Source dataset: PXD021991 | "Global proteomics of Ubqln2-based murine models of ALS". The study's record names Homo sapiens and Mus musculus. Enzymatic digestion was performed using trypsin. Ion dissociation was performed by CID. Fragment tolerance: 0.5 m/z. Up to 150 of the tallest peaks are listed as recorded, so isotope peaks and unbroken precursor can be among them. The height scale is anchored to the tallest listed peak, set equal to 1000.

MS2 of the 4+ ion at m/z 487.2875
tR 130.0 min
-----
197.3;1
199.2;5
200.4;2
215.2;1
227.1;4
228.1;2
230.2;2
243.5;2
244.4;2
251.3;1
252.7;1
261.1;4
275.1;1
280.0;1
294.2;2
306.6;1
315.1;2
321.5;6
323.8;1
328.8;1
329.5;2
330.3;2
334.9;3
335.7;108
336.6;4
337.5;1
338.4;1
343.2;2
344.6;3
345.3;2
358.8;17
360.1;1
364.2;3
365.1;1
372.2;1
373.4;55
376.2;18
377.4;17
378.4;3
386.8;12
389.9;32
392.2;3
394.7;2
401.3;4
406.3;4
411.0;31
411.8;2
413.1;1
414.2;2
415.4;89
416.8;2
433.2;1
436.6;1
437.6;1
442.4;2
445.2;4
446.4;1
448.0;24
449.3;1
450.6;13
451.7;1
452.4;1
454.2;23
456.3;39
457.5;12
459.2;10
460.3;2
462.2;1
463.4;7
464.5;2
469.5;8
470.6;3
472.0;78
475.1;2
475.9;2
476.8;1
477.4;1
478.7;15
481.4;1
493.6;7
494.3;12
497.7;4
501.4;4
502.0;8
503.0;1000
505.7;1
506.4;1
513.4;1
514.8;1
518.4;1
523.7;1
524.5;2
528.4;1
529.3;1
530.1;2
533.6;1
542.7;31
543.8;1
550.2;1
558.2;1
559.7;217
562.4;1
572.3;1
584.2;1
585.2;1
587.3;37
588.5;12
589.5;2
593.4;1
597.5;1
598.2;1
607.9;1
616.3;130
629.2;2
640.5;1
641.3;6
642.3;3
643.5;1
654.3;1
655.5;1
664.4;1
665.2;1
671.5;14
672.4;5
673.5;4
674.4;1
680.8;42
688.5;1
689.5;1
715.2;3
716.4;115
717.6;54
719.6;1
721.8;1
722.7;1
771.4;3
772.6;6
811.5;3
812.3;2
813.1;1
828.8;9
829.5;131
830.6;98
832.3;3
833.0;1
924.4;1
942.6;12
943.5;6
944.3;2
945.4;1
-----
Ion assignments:
* 335.7 = y6 3+
* 373.4 = y7 3+
* 389.9 = y4 2+
* 411.0 = y8 3+
* 415.4 = b5 2+
* 456.3 = b2
* 472.0 = b6 2+
* 503.0 = y6 2+
* 559.7 = y7 2+
* 587.3 = b3
* 588.5 = b3 13C
* 616.3 = y8 2+
* 680.8 = y9 2+
* 716.4 = b4
* 829.5 = b5
Candidate peptides:
* [+229.1629]-LLMEIIPEHHQK[+229.1629] (very strong)
PTMs: a TMT 6/10/11-plex tag on the N-terminus and a TMT 6/10/11-plex tag on K12; Molecular formula: C83[13C]8H150N20[15N]2O22S; Calculated monoisotopic mass: 1945.1225 Da; Share of listed intensity explained: 77%; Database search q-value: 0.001